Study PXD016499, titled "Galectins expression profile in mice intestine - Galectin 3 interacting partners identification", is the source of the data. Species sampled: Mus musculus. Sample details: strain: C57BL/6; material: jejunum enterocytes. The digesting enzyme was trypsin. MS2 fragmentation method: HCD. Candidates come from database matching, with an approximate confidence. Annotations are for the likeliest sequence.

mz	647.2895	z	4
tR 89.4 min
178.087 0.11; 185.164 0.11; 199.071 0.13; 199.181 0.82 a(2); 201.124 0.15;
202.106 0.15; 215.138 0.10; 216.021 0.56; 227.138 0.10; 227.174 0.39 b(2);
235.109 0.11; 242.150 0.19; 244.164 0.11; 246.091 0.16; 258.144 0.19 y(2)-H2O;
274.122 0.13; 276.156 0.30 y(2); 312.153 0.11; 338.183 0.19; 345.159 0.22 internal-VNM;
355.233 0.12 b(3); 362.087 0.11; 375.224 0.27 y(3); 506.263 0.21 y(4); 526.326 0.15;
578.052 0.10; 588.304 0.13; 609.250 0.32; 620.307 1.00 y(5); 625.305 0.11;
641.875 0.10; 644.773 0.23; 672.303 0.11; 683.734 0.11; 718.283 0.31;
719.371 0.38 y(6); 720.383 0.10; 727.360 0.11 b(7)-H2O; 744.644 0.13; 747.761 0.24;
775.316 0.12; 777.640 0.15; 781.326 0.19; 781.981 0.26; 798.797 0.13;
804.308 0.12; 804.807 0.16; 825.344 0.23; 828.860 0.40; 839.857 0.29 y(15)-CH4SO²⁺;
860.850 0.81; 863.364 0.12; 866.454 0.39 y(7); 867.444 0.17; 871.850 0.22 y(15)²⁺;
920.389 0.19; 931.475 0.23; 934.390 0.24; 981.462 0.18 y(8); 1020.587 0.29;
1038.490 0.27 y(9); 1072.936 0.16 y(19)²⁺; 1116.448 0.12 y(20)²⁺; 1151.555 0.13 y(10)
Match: ILQSSSEVGYDAM[Oxidation]LGDFVNMVEK plus a calcium ion in place of two protons (+37.947 Da), site not determined - 90%
Source protein: 60 kDa heat shock protein, mitochondrial (Hspd1, P63038) | Protein positions: 494-516